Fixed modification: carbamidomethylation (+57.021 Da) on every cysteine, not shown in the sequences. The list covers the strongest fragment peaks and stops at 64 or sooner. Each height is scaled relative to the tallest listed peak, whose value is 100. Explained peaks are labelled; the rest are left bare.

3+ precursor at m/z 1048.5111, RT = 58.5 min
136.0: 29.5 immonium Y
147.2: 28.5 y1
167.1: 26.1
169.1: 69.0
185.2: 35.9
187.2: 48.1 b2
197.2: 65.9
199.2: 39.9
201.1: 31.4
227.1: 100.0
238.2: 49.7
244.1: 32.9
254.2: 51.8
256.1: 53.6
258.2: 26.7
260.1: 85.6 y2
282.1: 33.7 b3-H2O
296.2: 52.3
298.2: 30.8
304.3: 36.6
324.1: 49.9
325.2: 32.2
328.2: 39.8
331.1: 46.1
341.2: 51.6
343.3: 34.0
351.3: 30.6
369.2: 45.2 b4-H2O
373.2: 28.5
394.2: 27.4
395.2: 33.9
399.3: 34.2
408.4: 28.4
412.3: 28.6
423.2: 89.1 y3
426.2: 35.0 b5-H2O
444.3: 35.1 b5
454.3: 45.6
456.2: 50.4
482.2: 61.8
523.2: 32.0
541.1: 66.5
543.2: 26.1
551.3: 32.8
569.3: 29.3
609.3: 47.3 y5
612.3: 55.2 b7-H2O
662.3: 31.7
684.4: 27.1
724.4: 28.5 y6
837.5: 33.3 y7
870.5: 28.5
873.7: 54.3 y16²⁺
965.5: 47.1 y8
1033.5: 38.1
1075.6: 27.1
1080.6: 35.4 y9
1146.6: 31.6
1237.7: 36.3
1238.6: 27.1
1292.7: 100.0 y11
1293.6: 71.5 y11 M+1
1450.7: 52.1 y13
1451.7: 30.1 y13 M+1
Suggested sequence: EGLSGDALSSPSAPEPVVGTPDDKLDADYIK
Certainty: 90%
Elemental formula: C136H215N33O52; Share of listed intensity explained: 36%; Bond coverage: 13 of 30; Taxon: Homo sapiens; Precursor neutral mass: 3142.511 Da

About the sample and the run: The sample was taken from Homo sapiens. Conditions of this sample: run type: fraction series; strain: HCCLM3; material: cultured cells; health: hepatocellular carcinoma; medium: DMEM with 10% fetal bovine serum; extract: whole-cell lysate tryptic peptides, high-pH reversed-phase fractionated; fraction: 3. The peptides result from digestion with trypsin. Acquired on Q Exactive HF with HCD. Fragments were measured at unit resolution, so match them within 0.5 m/z.